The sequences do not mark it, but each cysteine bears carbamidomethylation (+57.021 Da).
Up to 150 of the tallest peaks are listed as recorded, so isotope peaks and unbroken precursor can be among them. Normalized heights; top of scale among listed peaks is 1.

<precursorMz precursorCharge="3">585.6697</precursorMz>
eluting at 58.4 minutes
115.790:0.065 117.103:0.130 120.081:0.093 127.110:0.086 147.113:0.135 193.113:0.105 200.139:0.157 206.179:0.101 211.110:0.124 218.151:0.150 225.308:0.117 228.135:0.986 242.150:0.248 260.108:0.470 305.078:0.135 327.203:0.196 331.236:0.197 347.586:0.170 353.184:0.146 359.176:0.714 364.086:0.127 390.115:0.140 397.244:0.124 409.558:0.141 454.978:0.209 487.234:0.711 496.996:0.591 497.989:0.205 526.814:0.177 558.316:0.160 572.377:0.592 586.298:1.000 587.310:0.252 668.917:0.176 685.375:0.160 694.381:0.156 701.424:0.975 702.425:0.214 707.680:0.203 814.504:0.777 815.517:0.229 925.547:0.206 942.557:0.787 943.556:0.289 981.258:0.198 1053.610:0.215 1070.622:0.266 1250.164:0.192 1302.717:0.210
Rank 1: VQMQVVQQLELQLAK
ID confidence: leaning
Alternatives: VQMQVVQQLEIQLAK, doubtful
The sequence fits with Ile and with Leu.
Fragment ions (best match): 147.113 (y1 +K); 218.151 (y2 +A); 331.236 (y3 +L); 572.377 (y5 +LQ); 701.424 (y6 +E); 814.504 (y7 +L); 942.557 (y8 +Q); 1070.622 (y9 +Q); 228.135 (b2 +VQ); 359.176 (b3 +M); 487.234 (b4 +Q); 685.375 (b6 +VV); 925.547 (y8-NH3); 526.814 (y9-H2O²⁺); 211.110 (b2-NH3); 200.139 (a2); 242.150 (internal-QL); 260.108 (internal-QM); 327.203 (internal-QVV); 702.425 (y6 isotope); 943.556 (y8 isotope)

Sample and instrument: Taxon: Homo sapiens. The peptides come from proteins digested with trypsin. Fragmentation = HCD.